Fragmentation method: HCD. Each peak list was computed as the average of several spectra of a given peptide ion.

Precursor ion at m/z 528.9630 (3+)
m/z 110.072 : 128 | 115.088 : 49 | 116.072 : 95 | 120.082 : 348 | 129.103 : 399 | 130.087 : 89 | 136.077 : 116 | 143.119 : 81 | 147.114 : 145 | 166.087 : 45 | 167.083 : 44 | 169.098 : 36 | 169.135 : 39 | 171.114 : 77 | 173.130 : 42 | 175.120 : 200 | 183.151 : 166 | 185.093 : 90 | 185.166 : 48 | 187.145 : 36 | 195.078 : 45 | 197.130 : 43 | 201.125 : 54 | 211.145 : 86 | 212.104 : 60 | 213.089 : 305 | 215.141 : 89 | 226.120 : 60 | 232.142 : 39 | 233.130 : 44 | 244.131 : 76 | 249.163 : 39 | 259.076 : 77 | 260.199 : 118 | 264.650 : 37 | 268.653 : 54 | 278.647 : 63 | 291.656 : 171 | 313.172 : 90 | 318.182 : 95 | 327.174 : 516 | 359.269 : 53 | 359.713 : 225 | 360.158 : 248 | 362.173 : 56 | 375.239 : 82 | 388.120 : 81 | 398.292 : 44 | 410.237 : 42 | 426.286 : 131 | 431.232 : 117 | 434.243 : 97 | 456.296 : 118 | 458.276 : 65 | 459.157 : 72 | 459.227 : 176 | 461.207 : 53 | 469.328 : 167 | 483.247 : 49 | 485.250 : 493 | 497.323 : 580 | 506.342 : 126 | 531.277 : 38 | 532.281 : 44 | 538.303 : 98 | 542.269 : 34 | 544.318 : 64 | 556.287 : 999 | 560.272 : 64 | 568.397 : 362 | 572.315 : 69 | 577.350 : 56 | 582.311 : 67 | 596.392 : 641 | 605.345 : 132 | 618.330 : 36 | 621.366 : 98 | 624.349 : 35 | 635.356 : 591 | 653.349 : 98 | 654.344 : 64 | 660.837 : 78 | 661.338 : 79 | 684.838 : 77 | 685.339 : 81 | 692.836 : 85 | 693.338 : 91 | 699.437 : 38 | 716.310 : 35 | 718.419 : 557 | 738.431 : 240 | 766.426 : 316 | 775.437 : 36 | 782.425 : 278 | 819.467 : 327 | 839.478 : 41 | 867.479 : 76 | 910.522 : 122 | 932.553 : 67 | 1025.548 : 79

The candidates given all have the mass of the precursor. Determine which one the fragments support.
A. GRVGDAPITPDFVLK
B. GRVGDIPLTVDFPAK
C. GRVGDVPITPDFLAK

Selected: A, GRVGDAPITPDFVLK.

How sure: confident
Explained peaks:
* 120.08 = Imm-F
* 129.10 = y1-H2O
* 130.09 = y1-NH3
* 147.11 = y1
* 260.20 = y2
* 278.65 = b6++
* 327.17 = b7++
* 359.27 = y3
* 359.71 = y6++
* 360.16 = internal PDF
* 362.17 = internal DFV
* 410.24 = y7++
* 434.24 = b9++
* 459.23 = internal PDFV
* 461.21 = internal TPDF
* 485.25 = b5
* 506.34 = y4
* 531.28 = b11-H2O++
* 556.29 = b6
* 572.32 = internal PDFVL
* 621.37 = y5
* 654.34 = b13-H2O++
* 718.42 = y6
* 738.43 = a8
* 766.43 = b8
* 819.47 = y7
* 839.48 = a9
* 867.48 = b9
* 932.55 = y8